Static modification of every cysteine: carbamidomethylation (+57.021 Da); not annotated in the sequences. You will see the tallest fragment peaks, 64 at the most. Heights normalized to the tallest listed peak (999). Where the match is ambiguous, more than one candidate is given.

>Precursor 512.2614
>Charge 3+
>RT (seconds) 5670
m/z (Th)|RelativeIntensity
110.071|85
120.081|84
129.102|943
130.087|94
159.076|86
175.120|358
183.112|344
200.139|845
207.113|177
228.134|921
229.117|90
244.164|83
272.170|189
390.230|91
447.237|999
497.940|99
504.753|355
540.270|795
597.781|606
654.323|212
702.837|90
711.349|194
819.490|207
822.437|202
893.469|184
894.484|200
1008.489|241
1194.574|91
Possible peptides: {"INIDAN[Deamidated]AMYRQPK": "99%"}
Mass error: +0.9 ppm; Intensity explained: 78%; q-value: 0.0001; Protein match: Succinate--CoA ligase [ADP-forming] subunit beta (sucC, Q88FB2); Protein's organism: Pseudomonas putida
Ion assignments:
m/z 129.102: y1-H2O+
m/z 130.087: y1-NH3+
m/z 200.139: a2+
m/z 228.134: b2+
m/z 229.117: internal ID
m/z 244.164: y2+
m/z 447.237: y7++
m/z 504.753: y8++
m/z 540.270: y9++
m/z 597.781: y10++
m/z 654.323: y11++
m/z 702.837: y12-NH3++
m/z 711.349: y12++
m/z 822.437: y6+
m/z 893.469: y7+
m/z 1008.489: y8+
m/z 1194.574: y10+

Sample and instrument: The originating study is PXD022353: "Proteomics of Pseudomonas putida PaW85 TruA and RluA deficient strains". Origin (species): Pseudomonas putida KT2440. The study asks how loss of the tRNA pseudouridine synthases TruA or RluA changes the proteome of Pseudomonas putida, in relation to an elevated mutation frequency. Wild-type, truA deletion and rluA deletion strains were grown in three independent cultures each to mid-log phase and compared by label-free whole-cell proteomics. The sample: strain: PaW85 (KT2440 isogenic); material: whole cells; genotype: truA deletion; medium: M9 glucose + casamino acids; time: mid-log phase. Enzyme: trypsin. Data were collected on LTQ Orbitrap XL.